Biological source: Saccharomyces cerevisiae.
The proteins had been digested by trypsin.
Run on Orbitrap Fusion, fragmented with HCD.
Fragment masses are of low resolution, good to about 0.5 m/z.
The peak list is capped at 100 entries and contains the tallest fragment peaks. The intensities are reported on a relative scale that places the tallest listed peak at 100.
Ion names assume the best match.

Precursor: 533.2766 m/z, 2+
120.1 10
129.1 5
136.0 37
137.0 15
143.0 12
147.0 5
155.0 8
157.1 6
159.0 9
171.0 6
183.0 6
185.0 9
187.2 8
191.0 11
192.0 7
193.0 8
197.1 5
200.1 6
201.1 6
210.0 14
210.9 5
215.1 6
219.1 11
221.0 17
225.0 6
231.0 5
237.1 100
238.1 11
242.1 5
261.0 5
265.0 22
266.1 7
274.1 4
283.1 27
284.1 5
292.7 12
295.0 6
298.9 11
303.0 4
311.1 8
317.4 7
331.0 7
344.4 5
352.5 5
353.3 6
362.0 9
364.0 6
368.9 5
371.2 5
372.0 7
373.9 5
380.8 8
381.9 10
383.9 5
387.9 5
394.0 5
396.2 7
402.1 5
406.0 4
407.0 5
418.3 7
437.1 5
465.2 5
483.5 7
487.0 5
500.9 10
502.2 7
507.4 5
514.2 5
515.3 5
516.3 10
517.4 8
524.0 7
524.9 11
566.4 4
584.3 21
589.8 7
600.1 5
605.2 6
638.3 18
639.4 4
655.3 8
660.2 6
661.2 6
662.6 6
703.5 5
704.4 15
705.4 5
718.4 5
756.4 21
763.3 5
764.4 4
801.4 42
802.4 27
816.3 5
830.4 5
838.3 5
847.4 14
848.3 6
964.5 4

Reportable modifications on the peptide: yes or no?
Yes, report a heavy SILAC label on K8.

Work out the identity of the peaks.
- y1 +K[Label:13C(6)15N(2)], 155.0
- y2 +Q, 283.1
- y3 +L, 396.2
- y5 +NQ, 638.3
- y6 +Y, 801.4
- y7 +Y, 964.5
- b2 +TY, 265.0
- a2, 237.1
- imm. Y, 136.0
- y5 13C, 639.4
- y6 13C, 802.4

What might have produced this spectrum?
#1 TYYNQLQK[Label:13C(6)15N(2)], probability 0.99

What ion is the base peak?
The peak at m/z 237.1 is a2: the first 2 residues (TY), charge 1+, minus CO.

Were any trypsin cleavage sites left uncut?
No.

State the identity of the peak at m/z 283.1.
That peak, m/z 283.1, is y2: the last 2 residues (QK), charge 1+.